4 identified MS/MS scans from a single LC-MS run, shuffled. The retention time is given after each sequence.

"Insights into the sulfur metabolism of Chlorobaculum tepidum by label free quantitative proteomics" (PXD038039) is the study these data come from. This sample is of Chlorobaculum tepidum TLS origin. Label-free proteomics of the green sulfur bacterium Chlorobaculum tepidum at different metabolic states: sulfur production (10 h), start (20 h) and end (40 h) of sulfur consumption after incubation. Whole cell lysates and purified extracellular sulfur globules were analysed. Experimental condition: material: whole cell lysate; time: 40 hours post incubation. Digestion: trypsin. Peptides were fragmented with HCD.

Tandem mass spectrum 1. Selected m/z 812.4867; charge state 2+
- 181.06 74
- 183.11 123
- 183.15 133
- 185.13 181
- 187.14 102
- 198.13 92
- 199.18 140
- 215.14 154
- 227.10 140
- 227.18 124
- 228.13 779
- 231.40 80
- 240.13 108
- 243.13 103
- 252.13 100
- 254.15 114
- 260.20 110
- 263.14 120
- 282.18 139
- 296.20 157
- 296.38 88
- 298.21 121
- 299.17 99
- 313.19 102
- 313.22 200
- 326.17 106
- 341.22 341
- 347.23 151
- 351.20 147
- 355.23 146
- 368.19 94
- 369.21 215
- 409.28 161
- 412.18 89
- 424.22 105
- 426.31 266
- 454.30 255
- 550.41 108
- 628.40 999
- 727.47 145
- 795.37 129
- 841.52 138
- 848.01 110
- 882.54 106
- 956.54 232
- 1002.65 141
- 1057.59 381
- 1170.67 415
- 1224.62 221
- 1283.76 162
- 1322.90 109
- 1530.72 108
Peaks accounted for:
260.20 y2+ +LK
347.23 y3+ +S
628.40 y6+ +PAL
727.47 y7+ +V
841.52 y8+ +N
956.54 y9+ +N[+0.9840]
1057.59 y10+ +T
1170.67 y11+ +L
1283.76 y12+ +L
228.13 b3+ +GVA
341.22 b4+ +L
454.30 b5+ +L
313.22 a4+
426.31 a5+
185.13 AL internal
187.14 LT-CO internal
199.18 LL-CO internal
215.14 LT internal
227.18 LL internal
282.18 PAL internal
298.21 ALL internal
369.21 PALS internal
Peptide call: GVALLLTN[+0.9840]NVPALSLK
Probability correct: 0.90
Runners-up: GVALLLTNN[+0.9840]VPALSLK (prob. 0.10)
RT: 164.6 min

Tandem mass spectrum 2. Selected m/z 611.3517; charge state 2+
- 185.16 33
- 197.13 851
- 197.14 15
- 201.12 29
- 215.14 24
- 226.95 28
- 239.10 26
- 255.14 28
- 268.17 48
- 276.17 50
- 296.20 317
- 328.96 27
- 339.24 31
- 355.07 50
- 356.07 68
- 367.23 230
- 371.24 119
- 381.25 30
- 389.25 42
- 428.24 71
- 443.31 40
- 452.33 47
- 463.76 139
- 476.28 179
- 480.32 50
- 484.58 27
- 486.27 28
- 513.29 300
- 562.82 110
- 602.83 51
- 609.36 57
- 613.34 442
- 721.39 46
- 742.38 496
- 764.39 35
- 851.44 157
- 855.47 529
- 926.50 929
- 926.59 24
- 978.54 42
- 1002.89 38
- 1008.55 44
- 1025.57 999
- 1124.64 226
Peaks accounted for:
276.17 y2+ +TR
389.25 y3+ +I
476.28 y4+ +S
613.34 y5+ +H
742.38 y6+ +E
855.47 y7+ +L
428.24 y7++
926.50 y8+ +A
463.76 y8++
1025.57 y9+ +V
513.29 y9++
1124.64 y10+ +V
562.82 y10++
197.13 b2+ +PV
296.20 b3+ +V
367.23 b4+ +A
480.32 b5+ +L
609.36 b6+ +E
371.24 y3-H2O+
1008.55 y9-NH3+
339.24 a4+
452.33 a5+
201.12 SI internal
215.14 IT internal
Peptide call: PVVALEHSITR
Probability correct: 0.99
RT: 122.3 min

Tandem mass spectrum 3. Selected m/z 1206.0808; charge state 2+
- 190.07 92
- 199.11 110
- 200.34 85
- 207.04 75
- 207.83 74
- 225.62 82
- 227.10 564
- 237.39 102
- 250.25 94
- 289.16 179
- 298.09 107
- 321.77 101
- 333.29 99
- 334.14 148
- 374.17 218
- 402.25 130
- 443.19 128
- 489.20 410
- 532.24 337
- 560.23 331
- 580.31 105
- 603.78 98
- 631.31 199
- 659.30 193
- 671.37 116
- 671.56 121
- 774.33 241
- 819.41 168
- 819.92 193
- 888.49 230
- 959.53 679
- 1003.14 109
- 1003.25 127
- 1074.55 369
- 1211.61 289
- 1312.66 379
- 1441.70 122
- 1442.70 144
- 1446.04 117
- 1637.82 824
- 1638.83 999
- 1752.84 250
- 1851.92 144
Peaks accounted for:
289.16 y2+ +NR
402.25 y3+ +I
888.49 y8+
959.53 y9+ +A
1074.55 y10+ +D
1211.61 y11+ +H
1312.66 y12+ +T
1441.70 y13+ +E
1637.82 y15+ +PV
819.41 y15++
1752.84 y16+ +D
1851.92 y17+ +V
227.10 b2+ +PE
374.17 b3+ +F
489.20 b4+ +D
560.23 b5+ +A
659.30 b6+ +V
774.33 b7+ +D
199.11 a2+
532.24 a5+
631.31 a6+
334.14 FDA internal
819.92 y15++ M+1
1442.70 y13+ M+1
1638.83 y15+ M+1
Peptide call: PEFDAVDPVETHDASTNALINR
Probability correct: 0.99
RT: 148.5 min

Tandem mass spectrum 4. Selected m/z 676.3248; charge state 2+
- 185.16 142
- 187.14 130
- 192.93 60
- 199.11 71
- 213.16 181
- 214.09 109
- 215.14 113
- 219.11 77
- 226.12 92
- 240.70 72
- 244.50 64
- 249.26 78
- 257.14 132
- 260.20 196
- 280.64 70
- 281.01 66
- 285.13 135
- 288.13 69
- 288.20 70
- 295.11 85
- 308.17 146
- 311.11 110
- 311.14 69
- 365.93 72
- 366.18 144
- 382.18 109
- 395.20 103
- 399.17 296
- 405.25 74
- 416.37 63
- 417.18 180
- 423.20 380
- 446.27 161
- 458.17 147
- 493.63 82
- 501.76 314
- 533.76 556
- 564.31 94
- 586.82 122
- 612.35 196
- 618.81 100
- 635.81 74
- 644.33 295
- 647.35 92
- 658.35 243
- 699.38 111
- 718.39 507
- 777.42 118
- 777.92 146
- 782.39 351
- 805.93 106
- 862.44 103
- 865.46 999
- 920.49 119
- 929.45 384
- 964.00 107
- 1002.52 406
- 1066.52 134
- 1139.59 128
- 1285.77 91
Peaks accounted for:
288.20 y2+ +LR
564.31 y4+ +EF
782.39 y6+ +AM[+15.9949]
929.45 y7+ +F
1066.52 y8+ +H
533.76 y8++
618.81 y10++ +GI
423.20 b4+
647.35 y5-CH4SO+
718.39 y6-CH4SO+
865.46 y7-CH4SO+
1002.52 y8-CH4SO+
501.76 y8-CH4SO++
586.82 y10-CH4SO++
395.20 a4+
644.33 precursor-CH4SO++
308.17 GIH internal
Peptide call: DGIHFAM[+15.9949]EFLR
Probability correct: 0.99
RT: 156.4 min